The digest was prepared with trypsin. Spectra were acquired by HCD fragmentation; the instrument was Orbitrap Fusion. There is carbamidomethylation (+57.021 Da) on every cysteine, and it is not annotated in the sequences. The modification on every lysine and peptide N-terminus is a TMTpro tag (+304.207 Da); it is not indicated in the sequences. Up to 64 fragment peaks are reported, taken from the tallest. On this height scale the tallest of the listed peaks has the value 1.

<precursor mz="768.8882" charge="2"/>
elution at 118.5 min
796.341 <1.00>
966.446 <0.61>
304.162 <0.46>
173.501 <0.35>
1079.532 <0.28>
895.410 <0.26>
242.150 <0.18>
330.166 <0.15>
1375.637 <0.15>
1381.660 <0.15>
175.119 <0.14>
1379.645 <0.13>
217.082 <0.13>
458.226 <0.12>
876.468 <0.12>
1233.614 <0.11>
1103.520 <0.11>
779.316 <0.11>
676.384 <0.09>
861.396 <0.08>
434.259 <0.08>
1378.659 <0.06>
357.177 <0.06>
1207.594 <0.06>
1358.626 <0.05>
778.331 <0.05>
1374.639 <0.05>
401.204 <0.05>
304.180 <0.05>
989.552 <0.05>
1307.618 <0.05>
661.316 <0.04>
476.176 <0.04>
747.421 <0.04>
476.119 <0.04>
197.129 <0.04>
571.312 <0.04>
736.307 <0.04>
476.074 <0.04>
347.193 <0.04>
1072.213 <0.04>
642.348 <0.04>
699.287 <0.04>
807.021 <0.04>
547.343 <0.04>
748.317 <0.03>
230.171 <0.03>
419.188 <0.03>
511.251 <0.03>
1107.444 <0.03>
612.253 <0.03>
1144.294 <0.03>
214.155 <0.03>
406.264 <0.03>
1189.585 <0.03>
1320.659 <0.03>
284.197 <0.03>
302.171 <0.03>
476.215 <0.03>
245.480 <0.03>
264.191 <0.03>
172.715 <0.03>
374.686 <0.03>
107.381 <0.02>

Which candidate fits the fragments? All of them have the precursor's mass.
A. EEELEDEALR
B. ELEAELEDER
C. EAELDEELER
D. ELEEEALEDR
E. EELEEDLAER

Candidate B, ELEAELEDER. Tally of matched b and y ions: 3 for A, 13 for B, 6 for C, 7 for D and 7 for E.

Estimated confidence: 99%
Annotated peaks: 175.119 is y1, 304.162 is y2, 406.264 is a1, 419.188 is y3, 434.259 is b1, 547.343 is b2, 661.316 is y5, 676.384 is b3, 747.421 is b4, 861.396 is y7, 876.468 is b5, 989.552 is b6, 1103.520 is y9, 1233.614 is b8